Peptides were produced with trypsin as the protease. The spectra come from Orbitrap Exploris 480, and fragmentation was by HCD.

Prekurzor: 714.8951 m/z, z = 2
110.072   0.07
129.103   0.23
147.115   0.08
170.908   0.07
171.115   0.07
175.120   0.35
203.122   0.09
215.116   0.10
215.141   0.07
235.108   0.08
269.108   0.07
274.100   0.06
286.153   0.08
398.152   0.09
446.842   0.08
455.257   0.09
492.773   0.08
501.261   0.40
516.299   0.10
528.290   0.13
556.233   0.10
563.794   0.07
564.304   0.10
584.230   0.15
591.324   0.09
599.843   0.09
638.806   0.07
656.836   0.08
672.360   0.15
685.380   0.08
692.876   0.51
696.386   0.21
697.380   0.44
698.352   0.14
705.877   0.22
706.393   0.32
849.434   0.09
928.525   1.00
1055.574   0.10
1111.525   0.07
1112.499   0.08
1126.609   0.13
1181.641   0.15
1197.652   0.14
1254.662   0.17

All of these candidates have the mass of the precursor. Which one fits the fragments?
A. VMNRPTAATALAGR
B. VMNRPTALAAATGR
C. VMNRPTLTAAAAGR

Option C. A count of matched b and y ions gives 7 for A, 6 for B and 11 for C.

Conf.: 99%
Ion assignments: y1 at 175.120 | a2 at 203.122 | y2-NH3 at 215.116 | internal TL at 215.141 | y3-NH3 at 286.153 | b9++ at 492.773 | b4 at 501.261 | y6 at 516.299 | b10++ at 528.290 | y12-NH3++ at 591.324 | y12++ at 599.843 | y10 at 928.525 | b10 at 1055.574 | b11 at 1126.609 | y12-NH3 at 1181.641 | b12 at 1197.652 | b13 at 1254.662